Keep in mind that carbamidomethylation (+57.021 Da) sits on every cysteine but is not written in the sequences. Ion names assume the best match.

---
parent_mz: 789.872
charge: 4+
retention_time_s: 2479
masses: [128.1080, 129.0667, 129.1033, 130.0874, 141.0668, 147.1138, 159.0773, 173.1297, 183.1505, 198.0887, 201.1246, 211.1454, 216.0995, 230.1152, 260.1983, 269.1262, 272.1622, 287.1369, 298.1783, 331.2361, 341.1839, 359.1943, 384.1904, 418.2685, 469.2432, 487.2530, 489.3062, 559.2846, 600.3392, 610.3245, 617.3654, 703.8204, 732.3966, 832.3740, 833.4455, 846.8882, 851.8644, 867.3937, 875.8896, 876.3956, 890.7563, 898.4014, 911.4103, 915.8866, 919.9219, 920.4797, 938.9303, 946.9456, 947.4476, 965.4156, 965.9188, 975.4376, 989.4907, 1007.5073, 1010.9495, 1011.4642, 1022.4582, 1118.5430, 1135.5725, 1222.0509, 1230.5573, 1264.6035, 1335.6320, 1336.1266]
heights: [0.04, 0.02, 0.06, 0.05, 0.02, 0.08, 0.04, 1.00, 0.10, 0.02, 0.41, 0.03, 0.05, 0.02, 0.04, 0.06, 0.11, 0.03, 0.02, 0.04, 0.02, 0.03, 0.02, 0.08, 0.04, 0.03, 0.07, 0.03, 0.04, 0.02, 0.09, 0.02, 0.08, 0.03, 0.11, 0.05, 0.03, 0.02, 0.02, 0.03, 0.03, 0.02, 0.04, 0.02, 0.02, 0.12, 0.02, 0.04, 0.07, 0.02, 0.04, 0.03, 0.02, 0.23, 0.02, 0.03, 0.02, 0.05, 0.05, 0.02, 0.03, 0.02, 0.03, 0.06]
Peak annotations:
| m/z | ion |
|---|---|
| 147.1138 | y1 |
| 260.1983 | y2 |
| 331.2361 | y3 |
| 418.2685 | y4 |
| 489.3062 | y5 |
| 617.3654 | y6 |
| 732.3966 | y7 |
| 833.4455 | y8 |
| 920.4797 | y9 |
| 1007.5073 | y10 |
| 1135.5725 | y11 |
| 1264.6035 | y12 |
| 915.8866 | y17^2+ |
| 965.4156 | y18^2+ |
| 1230.5573 | y23^2+ |
| 1335.6320 | y25^2+ |
| 201.1246 | b2 |
| 272.1622 | b3 |
| 359.1943 | b4 |
| 487.2530 | b5 |
| 129.1033 | y1-H2O |
| 130.0874 | y1-NH3 |
| 600.3392 | y6-NH3 |
| 989.4907 | y10-H2O |
| 1118.5430 | y11-NH3 |
| 559.2846 | y11-H2O^2+ |
| 1222.0509 | y23-NH3^2+ |
| 341.1839 | b4-H2O |
| 469.2432 | b5-H2O |
| 173.1297 | a2 |
| 141.0668 | int(AS-H2O) |
| 159.0773 | int(AS) |
| 183.1505 | int(PI-CO) |
| 198.0887 | int(SQ-H2O) |
| 211.1454 | int(PI) |
| 216.0995 | int(SQ) |
| 230.1152 | int(TQ) |
| 269.1262 | int(ASQ-H2O) |
| 287.1369 | int(ASQ) |
| 298.1783 | int(PIS) |
| 384.1904 | int(ASQP) |
| 965.9188 | y18^2+ M+1 |
| 1336.1266 | y25^2+ M+1 |
Candidates:
1) TVASQPISTQTLVEGENDEQSSTDQASAIK plus a sodium ion in place of a proton (+21.982 Da), site not determined, probability 90%

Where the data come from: The protease here was trypsin. The instrument was Orbitrap Exploris 480, and the fragmentation method was HCD.